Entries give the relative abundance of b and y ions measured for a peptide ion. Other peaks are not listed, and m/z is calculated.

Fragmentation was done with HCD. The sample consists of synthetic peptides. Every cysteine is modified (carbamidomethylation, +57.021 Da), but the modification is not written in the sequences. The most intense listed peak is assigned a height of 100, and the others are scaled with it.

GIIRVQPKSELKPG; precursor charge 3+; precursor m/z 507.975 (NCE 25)
171.113;4 (b2)
173.092;90 (y2)
270.187;1 (b5 2+)
272.160;1 (y5 2+)
301.187;2 (y3)
315.676;1 (y6 2+)
334.216;5 (b6 2+)
382.742;2 (b7 2+)
414.271;4 (y4)
428.250;10 (y8 2+)
440.298;2 (b4)
446.790;3 (b8 2+)
490.306;5 (b9 2+)
492.280;1 (y9 2+)
539.366;3 (b5)
541.814;1 (y10 2+)
543.314;2 (y5)
554.827;10 (b10 2+)
611.369;10 (b11 2+)
619.864;2 (y11 2+)
630.346;14 (y6)
667.425;30 (b6)
675.417;100 (b12 2+)
676.406;24 (y12 2+)
758.441;1 (y7)
855.493;3 (y8)
892.573;2 (b8)
1108.647;1 (b10)
1221.731;2 (b11)

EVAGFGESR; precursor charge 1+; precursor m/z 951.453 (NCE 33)
175.119;45 (y1)
229.118;10 (b2)
262.151;100 (y2)
357.177;13 (b4)
448.215;8 (y4)
561.267;7 (b6)
595.283;12 (y5)
652.305;16 (y6)
723.342;13 (y7)
822.410;57 (y8)

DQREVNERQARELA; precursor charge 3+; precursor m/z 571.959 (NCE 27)
244.093;18 (b2)
422.243;83 (y7 2+)
514.249;36 (b8 2+)
529.237;38 (b4)
543.786;20 (y9 2+)
559.320;19 (y5)
578.279;13 (b9 2+)
593.320;100 (y10 2+)
657.842;32 (y11 2+)
687.378;23 (y6)
756.369;11 (b12 2+)
871.390;22 (b7)

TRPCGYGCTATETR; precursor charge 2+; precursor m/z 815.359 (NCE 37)
175.119;48 (y1)
258.156;42 (b2)
276.167;100 (y2)
572.261;10 (b5)
577.294;7 (y5)
678.342;9 (y6)
686.785;34 (y12 2+)
735.324;12 (b6)
764.835;11 (y13 2+)
792.346;12 (b7)
895.394;27 (y8)
952.376;7 (b8)
1058.457;11 (y9)
1115.479;38 (y10)
1275.509;21 (y11)
1354.551;39 (b12)
1372.562;81 (y12)

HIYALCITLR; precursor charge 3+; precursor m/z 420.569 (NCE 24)
175.119;11 (y1)
195.129;1 (y3 2+)
251.150;17 (b2)
251.671;5 (y4 2+)
288.203;13 (y2)
299.671;5 (b5 2+)
331.686;12 (y5 2+)
379.686;2 (b6 2+)
388.228;1 (y6 2+)
389.251;91 (y3)
414.214;11 (b3)
485.251;97 (b4)
502.335;100 (y4)
598.335;60 (b5)
662.365;61 (y5)
758.365;21 (b6)

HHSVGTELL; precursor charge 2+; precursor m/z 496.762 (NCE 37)
132.102;38 (y1)
231.116;2 (b4 2+)
245.186;20 (y2)
259.627;4 (b5 2+)
275.125;100 (b2)
310.151;7 (b6 2+)
362.157;17 (b3)
374.672;5 (b7 2+)
461.226;13 (b4)
518.247;19 (b5)
619.295;18 (b6)
748.337;57 (b7)
861.421;3 (b8)

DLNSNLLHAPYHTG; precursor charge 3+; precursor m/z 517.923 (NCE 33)
177.087;25 (y2)
229.118;81 (b2)
239.108;9 (y4 2+)
314.146;54 (y3)
343.161;13 (b3)
391.683;34 (y7 2+)
448.225;17 (y8 2+)
454.235;2 (b8 2+)
477.209;7 (y4)
489.754;6 (b9 2+)
504.767;12 (y9 2+)
561.788;17 (y10 2+)
574.262;100 (y5)
605.304;50 (y11 2+)
645.299;76 (y6)
662.326;96 (y12 2+)
782.358;50 (y7)
895.442;19 (y8)
1008.526;4 (y9)
1122.569;3 (y10)

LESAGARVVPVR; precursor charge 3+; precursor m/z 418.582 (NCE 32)
175.119;22 (y1)
186.124;1 (y3 2+)
243.134;7 (b2)
371.240;9 (y3)
398.761;1 (y7 2+)
427.272;5 (y8 2+)
462.791;7 (y9 2+)
470.309;4 (y4)
506.307;100 (y10 2+)
569.377;6 (y5)
570.828;60 (y11 2+)

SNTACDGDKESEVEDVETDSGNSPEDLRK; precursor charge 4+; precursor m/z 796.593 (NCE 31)
147.113;23 (y1)
202.082;96 (b2)
303.130;37 (b3)
303.214;20 (y2)
374.167;10 (b4)
379.214;40 (y6 2+)
416.298;43 (y3)
422.730;14 (y7 2+)
508.262;11 (y9 2+)
531.325;18 (y4)
551.778;47 (y10 2+)
609.291;36 (y11 2+)
659.815;72 (y12 2+)
724.337;57 (y13 2+)
757.420;100 (y6)
773.871;33 (y14 2+)
788.366;40 (y21 3+)
831.384;57 (y15 2+)
844.452;42 (y7)
884.058;16 (y24 3+)
895.906;62 (y16 2+)
937.402;53 (y25 3+)
945.440;42 (y17 2+)
958.495;21 (y8)
961.081;48 (y26 3+)
994.763;33 (y27 3+)
1009.961;54 (y18 2+)
1015.517;28 (y9)
1053.477;17 (y19 2+)
1102.549;44 (y10)
1217.576;20 (y11)
1294.485;16 (b12)
1318.623;31 (y12)
1447.666;16 (y13)

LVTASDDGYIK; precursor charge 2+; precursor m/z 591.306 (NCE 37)
147.113;68 (y1)
213.160;90 (b2)
260.197;48 (y2)
314.207;12 (b3)
385.245;14 (b4)
423.260;17 (y3)
480.282;55 (y4)
595.309;41 (y5)
710.336;9 (y6)
797.368;62 (y7)
868.405;33 (y8)
969.452;100 (y9)

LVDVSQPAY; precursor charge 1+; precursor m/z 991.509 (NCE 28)
182.081;4 (y1)
213.160;18 (b2)
253.118;16 (y2)
328.187;83 (b3)
350.171;100 (y3)
427.255;43 (b4)
478.230;13 (y4)
514.287;20 (b5)
565.262;4 (y5)
642.346;37 (b6)
810.436;4 (b8)

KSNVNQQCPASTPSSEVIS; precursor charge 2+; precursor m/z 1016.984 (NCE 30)
219.134;16 (y2)
429.246;17 (b4)
543.289;10 (b5)
671.347;17 (b6)
718.362;39 (y7)
799.406;25 (b7)
819.409;7 (y8)
858.386;5 (b16 2+)
907.921;5 (b17 2+)
959.436;60 (b8)
1056.489;5 (b9)
1074.531;13 (y11)
1127.526;41 (b10)
1214.558;22 (b11)
1315.606;100 (b12)
1499.691;5 (b14)
1715.765;7 (b16)

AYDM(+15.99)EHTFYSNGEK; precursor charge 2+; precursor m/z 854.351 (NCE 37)
147.113;93 (y1)
235.108;62 (b2)
333.177;74 (y3)
350.135;100 (b3)
447.220;47 (y4)
534.252;60 (y5)
697.315;83 (y6)
844.384;72 (y7)
945.431;90 (y8)
1082.490;47 (y9)
1211.533;23 (y10)

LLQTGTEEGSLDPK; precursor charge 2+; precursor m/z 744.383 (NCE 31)
147.113;4 (y1)
227.175;24 (b2)
244.166;100 (y2)
355.234;17 (b3)
359.193;7 (y3)
456.282;5 (b4)
472.277;3 (y4)
513.303;1 (b5)
559.309;4 (y5)
616.330;19 (y6)
631.299;11 (y12 2+)
745.373;15 (y7)
874.415;14 (y8)
975.463;13 (y9)
1032.484;36 (y10)
1133.532;49 (y11)
1244.600;12 (b12)
1261.591;9 (y12)